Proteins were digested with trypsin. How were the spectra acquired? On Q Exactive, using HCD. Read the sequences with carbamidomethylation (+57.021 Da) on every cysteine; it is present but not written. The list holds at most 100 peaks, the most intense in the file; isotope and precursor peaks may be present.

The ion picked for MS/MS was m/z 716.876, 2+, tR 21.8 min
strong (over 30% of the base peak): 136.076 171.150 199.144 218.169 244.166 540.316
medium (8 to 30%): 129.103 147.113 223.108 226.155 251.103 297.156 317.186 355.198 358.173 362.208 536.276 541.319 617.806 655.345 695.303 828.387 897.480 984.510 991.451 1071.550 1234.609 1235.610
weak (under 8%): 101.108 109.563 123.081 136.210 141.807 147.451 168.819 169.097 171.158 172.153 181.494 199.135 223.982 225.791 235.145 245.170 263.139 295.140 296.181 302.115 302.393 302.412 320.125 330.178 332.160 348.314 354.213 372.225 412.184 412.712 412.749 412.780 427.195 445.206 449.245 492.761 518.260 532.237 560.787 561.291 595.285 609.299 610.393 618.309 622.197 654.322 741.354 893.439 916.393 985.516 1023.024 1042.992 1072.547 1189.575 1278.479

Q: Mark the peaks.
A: 147.11 = y1 | 244.17 = y2 | 372.23 = y3 | 540.32 = y5 | 655.35 = y6 | 897.48 = y7 | 984.51 = y8 | 492.76 = y8^2+ | 1071.55 = y9 | 1234.61 = y10 | 617.81 = y10^2+ | 199.14 = b2 | 362.21 = b3 | 449.25 = b4 | 536.28 = b5 | 893.44 = b7 | 1189.58 = b10 | 129.10 = y1-H2O | 226.16 = y2-H2O | 354.21 = y3-H2O | 355.20 = y3-NH3 | 609.30 = y10-NH3^2+ | 518.26 = b5-H2O | 171.15 = a2 | 169.10 = int PA | 223.11 = int YS-CO | 235.15 = int VY-CO | 251.10 = int YS | 263.14 = int VY | 297.16 = int PAQ | 330.18 = int SK[+114.0429] | 358.17 = int K[+114.0429]D | 412.18 = int DPAQ | 427.20 = int SK[+114.0429]D-H2O | 445.21 = int SK[+114.0429]D | 532.24 = int SSK[+114.0429]D | 101.11 = immonium K | 136.08 = immonium Y | 172.15 = a2 iso1 | 245.17 = y2 iso1 | 541.32 = y5 iso1 | 618.31 = y10^2+ iso1 | 985.52 = y8 iso1 | 1072.55 = y9 iso1 | 1235.61 = y10 iso1

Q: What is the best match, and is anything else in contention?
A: VVYSSK[+114.0429]DPAQPK 99%

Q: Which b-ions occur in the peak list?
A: b2, b3, b4, b5, b7 and b10.

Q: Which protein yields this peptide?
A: Multidrug resistance-associated protein 1 (ABCC1, P33527), residues 275 to 286.

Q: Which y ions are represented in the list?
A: y1, y2, y3, y5, y6, y7, y8, y9 and y10.

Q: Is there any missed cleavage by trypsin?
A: The peptide contains none.